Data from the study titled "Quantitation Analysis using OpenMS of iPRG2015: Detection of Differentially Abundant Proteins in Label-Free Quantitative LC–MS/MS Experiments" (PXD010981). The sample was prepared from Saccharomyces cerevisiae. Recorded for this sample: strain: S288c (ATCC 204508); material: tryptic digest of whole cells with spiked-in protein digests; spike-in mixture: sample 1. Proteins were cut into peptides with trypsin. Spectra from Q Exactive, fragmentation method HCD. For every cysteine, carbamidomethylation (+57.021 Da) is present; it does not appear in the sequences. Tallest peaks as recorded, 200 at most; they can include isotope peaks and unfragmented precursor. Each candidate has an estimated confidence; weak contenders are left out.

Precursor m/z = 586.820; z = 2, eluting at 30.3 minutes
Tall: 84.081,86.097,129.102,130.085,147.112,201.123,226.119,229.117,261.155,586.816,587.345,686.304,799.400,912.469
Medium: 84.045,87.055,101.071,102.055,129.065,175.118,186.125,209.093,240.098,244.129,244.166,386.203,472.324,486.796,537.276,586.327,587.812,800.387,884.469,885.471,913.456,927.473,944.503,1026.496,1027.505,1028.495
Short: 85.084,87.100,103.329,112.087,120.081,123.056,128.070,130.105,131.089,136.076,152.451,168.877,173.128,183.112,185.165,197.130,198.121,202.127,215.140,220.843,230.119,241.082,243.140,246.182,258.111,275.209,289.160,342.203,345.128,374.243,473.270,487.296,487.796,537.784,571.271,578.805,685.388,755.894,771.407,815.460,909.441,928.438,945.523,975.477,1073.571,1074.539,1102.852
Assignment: VEEGRDIINK (0.90)
Modifications: none | Molecular formula: C49H85N15O18 | Theoretical neutral mass: 1171.6197 Da | Bond coverage: 8 of 9 | Taxon: Saccharomyces cerevisiae | Residues the ladder does not order: G4-R5
Fragment annotation: 84.045 [imm(E-H2O)], 84.081 [imm(K-NH3)], 85.084 [imm(K-NH3) isotope], 86.097 [imm(L/I)], 87.055 [imm(N)], 87.100 [imm(L/I) isotope], 102.055 [imm(E)], 112.087 [imm(R-NH3)], 129.102 [y1-H2O], 130.085 [y1-NH3], 130.105 [y1-H2O isotope], 131.089 [y1-NH3 isotope], 147.112 [y1], 201.123 [a2], 202.127 [a2 isotope], 229.117 [b2], 230.119 [b2 isotope], 244.129 [y2-NH3], 261.155 [y2], 342.203 [internal DII], 374.243 [y3], 537.276 [y9++], 571.271 [b5], 586.816 [parent++], 686.304 [b6], 799.400 [b7], 815.460 [y7], 912.469 [b8], 927.473 [y8-NH3], 944.503 [y8], 1073.571 [y9]